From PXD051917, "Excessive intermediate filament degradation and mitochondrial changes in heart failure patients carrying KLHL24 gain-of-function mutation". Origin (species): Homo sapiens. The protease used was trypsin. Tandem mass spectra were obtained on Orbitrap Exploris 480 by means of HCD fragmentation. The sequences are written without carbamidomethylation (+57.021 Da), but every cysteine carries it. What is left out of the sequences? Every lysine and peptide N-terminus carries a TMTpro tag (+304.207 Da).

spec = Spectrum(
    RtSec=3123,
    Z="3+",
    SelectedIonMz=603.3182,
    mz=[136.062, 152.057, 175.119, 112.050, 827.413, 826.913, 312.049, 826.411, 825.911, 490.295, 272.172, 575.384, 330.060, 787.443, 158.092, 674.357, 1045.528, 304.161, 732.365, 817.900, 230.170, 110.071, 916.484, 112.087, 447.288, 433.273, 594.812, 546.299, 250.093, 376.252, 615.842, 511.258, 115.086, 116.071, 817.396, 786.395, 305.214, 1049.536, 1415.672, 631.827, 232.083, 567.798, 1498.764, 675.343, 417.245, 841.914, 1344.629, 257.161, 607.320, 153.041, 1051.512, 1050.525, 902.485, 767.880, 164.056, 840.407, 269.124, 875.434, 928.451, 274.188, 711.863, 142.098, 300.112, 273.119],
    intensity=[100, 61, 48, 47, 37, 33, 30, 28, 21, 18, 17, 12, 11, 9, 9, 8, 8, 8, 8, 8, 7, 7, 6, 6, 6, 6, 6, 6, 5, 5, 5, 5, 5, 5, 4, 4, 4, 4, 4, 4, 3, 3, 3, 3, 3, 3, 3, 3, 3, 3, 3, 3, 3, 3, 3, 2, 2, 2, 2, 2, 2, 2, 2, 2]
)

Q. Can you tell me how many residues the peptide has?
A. Residues: 13.

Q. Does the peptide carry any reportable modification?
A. No, there is none to report.

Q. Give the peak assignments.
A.
* 112.087 = immonium R-NH3
* 158.092 = y1-NH3
* 175.119 = y1
* 257.161 = y2-NH3
* 273.119 = SNA internal
* 274.188 = y2
* 305.214 = cleaved tag
* 376.252 = b1
* 447.288 = b2
* 511.258 = b6^2+
* 546.299 = y5
* 567.798 = b7^2+
* 607.320 = b3
* 631.827 = b8^2+
* 674.357 = y6
* 675.343 = b9^2+
* 732.365 = b10^2+
* 767.880 = b11^2+
* 787.443 = y7
* 875.434 = b5-NH3
* 916.484 = y8
* 1045.528 = y9
* 1344.629 = y11-NH3
* 1415.672 = y12-NH3

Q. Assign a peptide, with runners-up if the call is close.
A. AACREEIQSNAVR
Probability: 99%

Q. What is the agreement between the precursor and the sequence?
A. A theoretical m/z of 603.3183 puts the error at -0.2 ppm.

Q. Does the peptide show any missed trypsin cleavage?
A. missed=1; after R4.

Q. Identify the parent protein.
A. Xin actin-binding repeat-containing protein 1 (XIRP1, Q702N8), residues 255 to 267.